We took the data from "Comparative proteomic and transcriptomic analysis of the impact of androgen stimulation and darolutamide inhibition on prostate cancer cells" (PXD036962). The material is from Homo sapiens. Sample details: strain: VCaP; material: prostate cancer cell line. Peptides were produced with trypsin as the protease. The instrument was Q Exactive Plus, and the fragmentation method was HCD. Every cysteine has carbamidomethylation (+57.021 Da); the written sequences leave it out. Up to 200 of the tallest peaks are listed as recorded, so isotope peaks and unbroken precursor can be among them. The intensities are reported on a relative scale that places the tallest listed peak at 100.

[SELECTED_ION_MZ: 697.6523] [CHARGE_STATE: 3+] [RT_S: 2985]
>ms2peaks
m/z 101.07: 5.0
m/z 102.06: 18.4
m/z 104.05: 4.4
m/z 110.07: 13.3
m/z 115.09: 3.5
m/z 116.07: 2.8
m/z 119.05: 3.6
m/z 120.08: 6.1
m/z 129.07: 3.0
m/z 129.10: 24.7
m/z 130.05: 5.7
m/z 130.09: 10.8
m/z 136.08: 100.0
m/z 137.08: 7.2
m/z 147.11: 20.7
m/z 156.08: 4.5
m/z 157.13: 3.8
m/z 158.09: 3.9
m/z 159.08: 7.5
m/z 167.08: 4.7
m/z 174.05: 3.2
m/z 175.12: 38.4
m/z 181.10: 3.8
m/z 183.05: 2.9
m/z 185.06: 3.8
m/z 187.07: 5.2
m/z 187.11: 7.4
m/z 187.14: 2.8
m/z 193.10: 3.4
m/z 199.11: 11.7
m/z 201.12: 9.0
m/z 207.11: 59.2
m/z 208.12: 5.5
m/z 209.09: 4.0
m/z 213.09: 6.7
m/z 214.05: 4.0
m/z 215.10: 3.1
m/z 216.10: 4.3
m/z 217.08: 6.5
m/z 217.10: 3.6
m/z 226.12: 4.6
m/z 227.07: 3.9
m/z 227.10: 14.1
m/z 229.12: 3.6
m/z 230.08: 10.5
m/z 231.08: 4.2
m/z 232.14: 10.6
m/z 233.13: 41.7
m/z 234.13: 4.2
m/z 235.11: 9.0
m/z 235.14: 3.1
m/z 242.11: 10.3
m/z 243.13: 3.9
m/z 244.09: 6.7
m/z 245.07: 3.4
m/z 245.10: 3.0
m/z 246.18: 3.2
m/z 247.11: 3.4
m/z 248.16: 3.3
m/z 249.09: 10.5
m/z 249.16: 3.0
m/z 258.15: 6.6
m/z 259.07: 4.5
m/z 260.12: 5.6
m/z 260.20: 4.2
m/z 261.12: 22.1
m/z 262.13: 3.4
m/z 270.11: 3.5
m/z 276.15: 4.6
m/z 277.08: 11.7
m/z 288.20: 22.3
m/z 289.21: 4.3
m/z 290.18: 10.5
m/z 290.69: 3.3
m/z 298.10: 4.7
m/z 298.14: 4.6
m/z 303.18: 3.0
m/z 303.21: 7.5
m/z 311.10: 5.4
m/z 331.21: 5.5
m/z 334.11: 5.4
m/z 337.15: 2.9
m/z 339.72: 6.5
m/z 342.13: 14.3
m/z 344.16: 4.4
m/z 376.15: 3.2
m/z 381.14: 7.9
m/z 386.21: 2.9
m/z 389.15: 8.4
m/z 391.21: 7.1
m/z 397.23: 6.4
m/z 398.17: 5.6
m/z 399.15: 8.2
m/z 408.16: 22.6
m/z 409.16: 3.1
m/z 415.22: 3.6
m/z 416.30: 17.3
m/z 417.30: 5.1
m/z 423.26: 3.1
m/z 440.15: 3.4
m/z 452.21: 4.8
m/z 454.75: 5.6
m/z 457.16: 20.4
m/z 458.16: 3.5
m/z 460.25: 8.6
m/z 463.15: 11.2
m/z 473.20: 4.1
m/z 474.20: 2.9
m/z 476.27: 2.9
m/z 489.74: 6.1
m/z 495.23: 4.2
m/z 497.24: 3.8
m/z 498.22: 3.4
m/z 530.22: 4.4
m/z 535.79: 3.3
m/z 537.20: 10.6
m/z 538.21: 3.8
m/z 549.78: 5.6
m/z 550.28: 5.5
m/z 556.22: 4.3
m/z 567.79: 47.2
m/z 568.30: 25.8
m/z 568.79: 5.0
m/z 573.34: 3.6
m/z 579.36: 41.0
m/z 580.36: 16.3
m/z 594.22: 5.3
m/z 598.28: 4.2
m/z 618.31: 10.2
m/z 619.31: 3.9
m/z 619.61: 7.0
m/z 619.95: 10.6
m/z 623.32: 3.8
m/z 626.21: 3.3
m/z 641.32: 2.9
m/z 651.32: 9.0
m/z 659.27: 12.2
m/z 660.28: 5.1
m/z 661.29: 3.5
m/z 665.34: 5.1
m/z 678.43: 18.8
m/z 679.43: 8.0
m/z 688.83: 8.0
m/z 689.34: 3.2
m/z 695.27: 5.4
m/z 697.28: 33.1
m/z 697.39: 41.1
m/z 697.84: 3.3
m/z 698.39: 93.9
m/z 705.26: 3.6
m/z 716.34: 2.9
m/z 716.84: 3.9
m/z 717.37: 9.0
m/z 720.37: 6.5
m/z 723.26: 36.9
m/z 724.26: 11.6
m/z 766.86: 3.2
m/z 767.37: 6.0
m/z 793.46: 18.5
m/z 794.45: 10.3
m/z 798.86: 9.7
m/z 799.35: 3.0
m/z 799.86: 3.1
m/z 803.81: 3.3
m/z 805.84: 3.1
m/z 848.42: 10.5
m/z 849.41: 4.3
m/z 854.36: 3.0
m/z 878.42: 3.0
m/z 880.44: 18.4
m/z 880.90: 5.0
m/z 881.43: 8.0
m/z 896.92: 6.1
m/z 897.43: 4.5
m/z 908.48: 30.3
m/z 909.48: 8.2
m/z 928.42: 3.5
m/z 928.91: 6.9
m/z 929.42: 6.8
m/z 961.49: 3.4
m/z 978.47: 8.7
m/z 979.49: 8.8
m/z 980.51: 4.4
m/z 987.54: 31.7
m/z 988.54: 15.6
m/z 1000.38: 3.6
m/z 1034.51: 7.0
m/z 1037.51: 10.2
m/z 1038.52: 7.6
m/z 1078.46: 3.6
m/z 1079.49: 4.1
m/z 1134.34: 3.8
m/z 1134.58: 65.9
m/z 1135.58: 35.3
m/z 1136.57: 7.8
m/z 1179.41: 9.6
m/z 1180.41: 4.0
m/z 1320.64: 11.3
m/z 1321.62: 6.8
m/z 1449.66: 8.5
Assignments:
102.06: imm(E)
104.05: imm(M)
136.08: imm(Y)
137.08: imm(Y)+i
158.09: y1-NH3
159.08: internal-EG-CO
175.12: y1
187.07: internal-EG
187.11: internal-DV-CO
199.11: internal-EP-CO
207.11: a2
208.12: a2+i
209.09: internal-EP-H2O
215.10: internal-DV
217.08: internal-ED-CO
227.07: internal-ED-H2O
227.10: internal-EP
233.13: internal-YP-CO
234.13: internal-YP-CO+i
235.11: b2
245.07: internal-ED
249.09: internal-M(+15.99)E-CO
259.07: internal-M(+15.99)E-H2O
261.12: internal-YP
262.13: internal-YP+i
277.08: internal-M(+15.99)E
290.18: y4^2
290.69: y4^2+i
303.21: y2
311.10: internal-YM(+15.99)
331.21: y5-NH3^2
334.11: internal-M(+15.99)EG
339.72: y5^2
342.13: internal-PED
397.23: y6^2
408.16: internal-PYM(+15.99)
409.16: internal-PYM(+15.99)+i
416.30: y3
417.30: y3+i
440.15: internal-YM(+15.99)E
454.75: y7^2
457.16: internal-PEDD
458.16: internal-PEDD+i
463.15: internal-M(+15.99)EGE
537.20: internal-PYM(+15.99)E
538.21: internal-PYM(+15.99)E+i
556.22: internal-PEDDV
567.79: y9^2
568.30: y9^2+i
579.36: y4
580.36: y4+i
594.22: internal-PYM(+15.99)EG
619.61: y15^3
623.32: y10-H2O^2
678.43: y5
679.43: y5+i
716.34: y12-H2O^2
716.84: y12-NH3^2
723.26: internal-PYM(+15.99)EGE
724.26: internal-PYM(+15.99)EGE+i
766.86: y13-CH4SO^2
793.46: y6
798.86: y13^2
799.35: y13^2+i
896.92: y15-CH4SO^2
897.43: y15-CH4SO^2+i
908.48: y7
928.91: y15^2
929.42: y15^2+i
1037.51: y8
1038.52: y8+i
1134.58: y9
1135.58: y9+i
1320.64: y11
Rank 1: AYPYM(+15.99)EGEPEDDVYLKR
Confidence in the match: 0.99
Alternative assignments: none found
Mods: oxidation on M5; Precursor error: +2.3 ppm; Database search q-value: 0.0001; Source protein: Large ribosomal subunit protein uL1m (MRPL1, Q9BYD6)